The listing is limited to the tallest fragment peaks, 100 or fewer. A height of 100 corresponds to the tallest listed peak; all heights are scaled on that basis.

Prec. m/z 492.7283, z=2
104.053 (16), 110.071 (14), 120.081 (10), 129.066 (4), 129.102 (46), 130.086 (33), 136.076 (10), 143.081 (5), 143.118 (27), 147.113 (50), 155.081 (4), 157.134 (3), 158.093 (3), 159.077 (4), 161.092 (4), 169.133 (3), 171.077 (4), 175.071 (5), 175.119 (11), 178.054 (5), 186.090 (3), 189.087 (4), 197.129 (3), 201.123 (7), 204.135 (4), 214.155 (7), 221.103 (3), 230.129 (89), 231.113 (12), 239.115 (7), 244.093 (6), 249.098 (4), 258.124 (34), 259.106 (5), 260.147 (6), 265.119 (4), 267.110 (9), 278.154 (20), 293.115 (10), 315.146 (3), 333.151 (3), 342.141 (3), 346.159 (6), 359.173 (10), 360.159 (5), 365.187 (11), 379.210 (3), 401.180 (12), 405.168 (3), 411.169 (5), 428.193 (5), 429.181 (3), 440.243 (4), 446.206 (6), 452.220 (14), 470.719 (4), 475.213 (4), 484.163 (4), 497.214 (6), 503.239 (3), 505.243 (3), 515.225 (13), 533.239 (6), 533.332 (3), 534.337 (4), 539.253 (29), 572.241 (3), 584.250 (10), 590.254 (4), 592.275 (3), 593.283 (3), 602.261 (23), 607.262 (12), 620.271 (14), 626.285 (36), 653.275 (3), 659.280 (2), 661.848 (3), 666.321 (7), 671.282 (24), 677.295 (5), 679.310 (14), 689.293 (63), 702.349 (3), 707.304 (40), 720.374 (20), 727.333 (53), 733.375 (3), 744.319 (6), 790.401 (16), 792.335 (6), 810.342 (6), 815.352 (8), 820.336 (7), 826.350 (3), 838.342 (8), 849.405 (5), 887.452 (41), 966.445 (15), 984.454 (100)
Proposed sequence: unidentified
Precursor neutral mass: 983.442 Da

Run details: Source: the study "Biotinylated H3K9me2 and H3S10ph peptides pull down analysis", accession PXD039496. This one is from Mus musculus. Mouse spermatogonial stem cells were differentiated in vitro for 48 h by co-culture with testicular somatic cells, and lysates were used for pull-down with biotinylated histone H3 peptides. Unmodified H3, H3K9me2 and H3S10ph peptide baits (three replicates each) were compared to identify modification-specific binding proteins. The sample: strain: EGFP-SSC cell line; material: spermatogonial stem cell lysate; treatment: H3S10ph peptide bait; time: 48 h differentiation co-culture; extract: biotin-streptavidin peptide pull-down, on-bead digest. Digestion of the proteins employed trypsin. The spectra were recorded on Orbitrap Fusion Lumos. Note that fragments of known charge are reported as if singly charged.